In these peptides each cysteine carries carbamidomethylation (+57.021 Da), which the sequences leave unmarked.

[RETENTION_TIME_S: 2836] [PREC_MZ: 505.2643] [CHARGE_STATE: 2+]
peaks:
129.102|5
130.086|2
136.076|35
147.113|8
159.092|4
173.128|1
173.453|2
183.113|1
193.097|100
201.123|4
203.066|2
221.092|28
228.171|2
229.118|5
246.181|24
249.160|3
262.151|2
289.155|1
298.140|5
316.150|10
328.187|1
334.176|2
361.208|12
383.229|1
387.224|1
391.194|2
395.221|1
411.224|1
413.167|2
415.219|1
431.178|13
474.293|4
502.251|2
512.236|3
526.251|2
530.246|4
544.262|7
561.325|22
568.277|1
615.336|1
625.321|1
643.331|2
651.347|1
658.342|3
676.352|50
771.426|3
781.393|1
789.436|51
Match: GYLDSIDVK
Reliability: secure
Competing matches: none
Formula: C45H72N10O16
Backbone bonds with an ion: 7 of 8
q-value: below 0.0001
Protein: ATP synthase subunit alpha (atpA, A0AA86AK57)
Location: 445-453
Residues the ladder does not order: G1-Y2
Explained peaks:
mz,ion
147.113,y1
246.181,y2
361.208,y3
474.293,y4
561.325,y5
676.352,y6
789.436,y7
395.221,y7^2+
221.092,b2
334.176,b3
129.102,y1-H2O
130.086,y1-NH3
228.171,y2-H2O
658.342,y6-H2O
771.426,y7-H2O
193.097,a2
173.128,internal SI-CO
183.113,internal SI-H2O
201.123,internal SI
203.066,internal DS
229.118,internal LD
298.140,internal LDS-H2O
316.150,internal LDS
328.187,internal IDV
415.219,internal SIDV
431.178,internal DSID
136.076,imm(Y)

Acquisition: The study covers Sulfurospirillum multivorans and Sulfurospirillum cavolei NBRC 109482. Conditions of this sample: material: cells; extract: crude extract, short SDS gel cleanup. The protein sample was treated with trypsin for digestion. The fragmentation method was HCD, and the measurements were made on Orbitrap Fusion.